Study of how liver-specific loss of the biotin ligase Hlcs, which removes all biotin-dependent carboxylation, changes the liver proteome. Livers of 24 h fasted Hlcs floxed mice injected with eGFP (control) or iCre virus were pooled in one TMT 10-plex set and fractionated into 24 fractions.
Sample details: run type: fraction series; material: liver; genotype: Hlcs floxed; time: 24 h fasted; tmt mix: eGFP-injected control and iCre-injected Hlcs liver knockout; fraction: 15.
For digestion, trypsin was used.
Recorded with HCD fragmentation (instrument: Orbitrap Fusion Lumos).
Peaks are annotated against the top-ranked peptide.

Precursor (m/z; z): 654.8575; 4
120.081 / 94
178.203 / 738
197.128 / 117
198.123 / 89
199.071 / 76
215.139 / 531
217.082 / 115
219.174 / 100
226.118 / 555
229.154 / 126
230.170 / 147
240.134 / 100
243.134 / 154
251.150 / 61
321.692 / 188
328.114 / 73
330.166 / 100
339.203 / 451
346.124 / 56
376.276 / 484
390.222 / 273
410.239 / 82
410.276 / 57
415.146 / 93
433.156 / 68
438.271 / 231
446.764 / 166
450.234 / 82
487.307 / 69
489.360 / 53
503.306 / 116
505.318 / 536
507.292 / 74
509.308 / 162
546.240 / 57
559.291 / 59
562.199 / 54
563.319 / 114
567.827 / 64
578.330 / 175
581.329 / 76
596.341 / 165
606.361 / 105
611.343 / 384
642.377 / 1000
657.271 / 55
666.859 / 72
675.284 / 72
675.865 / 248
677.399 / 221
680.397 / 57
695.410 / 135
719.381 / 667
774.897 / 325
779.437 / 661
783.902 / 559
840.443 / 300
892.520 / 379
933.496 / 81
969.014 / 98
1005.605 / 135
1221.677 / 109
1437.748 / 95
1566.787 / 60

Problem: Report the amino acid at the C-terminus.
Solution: Lysine, written K.

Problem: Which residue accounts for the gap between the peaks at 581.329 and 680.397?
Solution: The separation is 99.068, consistent with valine (V) at residue mass 99.068.

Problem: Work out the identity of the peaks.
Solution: 198.12: int(PQ-CO) | 199.07: int(ES-H2O) | 215.14: a2+ | 217.08: int(ES) | 226.12: int(PQ) | 230.17: cleaved tag | 243.13: b2+ | 251.15: int(LH) | 321.69: y3++ | 328.11: int(ESE-H2O) | 330.17: int(IES) | 339.20: int(LPQ) | 346.12: int(ESE) | 376.28: y1+ | 390.22: y4++ | 433.16: int(ESES) | 438.27: int(PQLV) | 446.76: y5++ | 450.23: b4-H2O+ | 487.31: y2-H2O+ | 503.31: y6++ | 505.32: y2+ | 509.31: int(PQLVA) | 563.32: b5-H2O+ | 567.83: y7++ | 581.33: b5+ | 596.34: int(PQLVAS) | 611.34: y8++ | 642.38: y3+ | 666.86: y9-H2O++ | 675.87: y9++ | 680.40: b6+ | 719.38: y10++ | 774.90: y11-H2O++ | 779.44: y4+ | 783.90: y11++ | 840.44: y12++ | 892.52: y5+ | 933.50: y14++ | 969.01: y15++ | 1005.61: y6+ | 1221.68: y8+ | 1437.75: y10+ | 1566.79: y11+

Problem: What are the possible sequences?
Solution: ELPQLVASVIESESEILHHEK[TMT6plex], probability 99%

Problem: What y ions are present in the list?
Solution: y1, y2, y3, y4, y5, y6, y7, y8, y9, y10, y11, y12, y14 and y15.